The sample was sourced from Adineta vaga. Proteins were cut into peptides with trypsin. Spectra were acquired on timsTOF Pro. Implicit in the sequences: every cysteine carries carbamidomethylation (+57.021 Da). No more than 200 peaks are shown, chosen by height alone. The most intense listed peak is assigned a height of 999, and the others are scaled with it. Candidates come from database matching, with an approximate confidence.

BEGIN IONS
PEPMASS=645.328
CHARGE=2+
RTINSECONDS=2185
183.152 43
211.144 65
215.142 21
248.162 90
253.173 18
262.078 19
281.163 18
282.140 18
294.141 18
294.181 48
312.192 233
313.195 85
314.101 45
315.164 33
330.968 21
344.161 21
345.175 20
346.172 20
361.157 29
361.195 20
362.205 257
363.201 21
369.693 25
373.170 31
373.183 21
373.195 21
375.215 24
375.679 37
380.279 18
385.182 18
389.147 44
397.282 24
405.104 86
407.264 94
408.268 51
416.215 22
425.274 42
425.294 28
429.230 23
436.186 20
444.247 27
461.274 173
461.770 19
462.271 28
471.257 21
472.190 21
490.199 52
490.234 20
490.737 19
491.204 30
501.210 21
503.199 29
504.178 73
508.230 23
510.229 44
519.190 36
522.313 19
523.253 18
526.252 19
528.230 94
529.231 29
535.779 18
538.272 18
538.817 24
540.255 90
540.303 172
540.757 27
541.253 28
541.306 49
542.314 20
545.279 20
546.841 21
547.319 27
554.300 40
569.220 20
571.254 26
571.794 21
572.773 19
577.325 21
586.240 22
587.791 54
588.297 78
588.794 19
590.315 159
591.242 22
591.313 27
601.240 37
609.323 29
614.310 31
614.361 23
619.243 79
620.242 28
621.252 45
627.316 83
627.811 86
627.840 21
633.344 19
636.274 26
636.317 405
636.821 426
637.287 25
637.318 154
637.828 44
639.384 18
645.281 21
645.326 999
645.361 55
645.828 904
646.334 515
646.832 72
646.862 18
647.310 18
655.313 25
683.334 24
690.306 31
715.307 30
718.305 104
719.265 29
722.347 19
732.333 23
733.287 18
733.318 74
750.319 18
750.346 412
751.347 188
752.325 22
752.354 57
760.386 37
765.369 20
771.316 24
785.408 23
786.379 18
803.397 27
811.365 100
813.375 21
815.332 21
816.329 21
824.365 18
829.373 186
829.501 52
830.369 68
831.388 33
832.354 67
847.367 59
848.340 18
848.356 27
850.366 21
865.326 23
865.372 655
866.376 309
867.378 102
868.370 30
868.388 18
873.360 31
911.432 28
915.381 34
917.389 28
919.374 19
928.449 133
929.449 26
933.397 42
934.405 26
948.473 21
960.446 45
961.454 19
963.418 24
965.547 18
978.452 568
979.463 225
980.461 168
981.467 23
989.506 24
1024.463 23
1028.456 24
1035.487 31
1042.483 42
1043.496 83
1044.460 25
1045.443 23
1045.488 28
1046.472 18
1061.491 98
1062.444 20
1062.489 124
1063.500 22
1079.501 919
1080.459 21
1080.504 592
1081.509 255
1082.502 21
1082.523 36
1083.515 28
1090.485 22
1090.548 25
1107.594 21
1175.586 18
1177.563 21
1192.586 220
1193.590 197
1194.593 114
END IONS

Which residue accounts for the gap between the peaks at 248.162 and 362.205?
It works out to 114.043, which fits asparagine (N) (residue mass 114.043).

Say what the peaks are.
248.162 (y2 +TK) | 362.205 (y3 +N) | 461.274 (y4 +V) | 590.315 (y5 +E) | 750.346 (y6 +C) | 375.679 (y6++) | 865.372 (y7 +D) | 978.452 (y8 +L) | 1079.501 (y9 +T) | 540.255 (y9++) | 1192.586 (y10 +I) | 211.144 (b2 +PI) | 312.192 (b3 +T) | 425.274 (b4 +L) | 540.303 (b5 +D) | 829.373 (b7 +CE) | 928.449 (b8 +V) | 1042.483 (b9 +N) | 345.175 (y3-NH3) | 444.247 (y4-NH3) | 732.333 (y6-H2O) | 733.318 (y6-NH3) | 847.367 (y7-H2O) | 848.356 (y7-NH3) | 960.446 (y8-H2O) | 1061.491 (y9-H2O) | 1062.489 (y9-NH3) | 587.791 (y10-H2O++) | 294.181 (b3-H2O) | 407.264 (b4-H2O) | 811.365 (b7-H2O) | 1024.463 (b9-H2O) | 183.152 (a2) | 397.282 (a4) | 636.317 (precursor-H2O++) | 636.821 (precursor-NH3++) | 645.326 (precursor++) | 315.164 (int(VNT)) | 389.147 (int(LDC)) | 405.104 (int(DCE)) | 490.199 (int(TLDC)) | 504.178 (int(DCEV)) | 313.195 (b3 13C) | 408.268 (b4-H2O 13C) | 491.204 (int(TLDC) 13C) | 540.757 (y9++ 13C) | 541.306 (b5 13C) | 542.314 (b5 13C2) | 588.297 (y10-H2O++ 13C) | 588.794 (y10-H2O++ 13C2) | 591.313 (y5 13C) | 637.318 (precursor-NH3++ 13C) | 645.828 (precursor++ 13C) | 646.334 (precursor++ 13C2) | 646.832 (precursor++ 13C3) | 751.347 (y6 13C) | 752.354 (y6 13C2) | 830.369 (b7 13C) | 866.376 (y7 13C) | 867.378 (y7 13C2) | 868.388 (y7 13C3) | 929.449 (b8 13C) | 961.454 (y8-H2O 13C) | 979.463 (y8 13C) | 980.461 (y8 13C2) | 981.467 (y8 13C3) | 1063.500 (y9-NH3 13C) | 1080.504 (y9 13C) | 1081.509 (y9 13C2) | 1193.590 (y10 13C) | 1194.593 (y10 13C2)

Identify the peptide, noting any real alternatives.
PITLDCEVNTK (near certain)

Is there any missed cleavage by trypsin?
The peptide contains none.

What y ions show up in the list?
y2, y3, y4, y5, y6, y7, y8, y9 and y10.

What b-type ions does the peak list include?
b2, b3, b4, b5, b7, b8 and b9.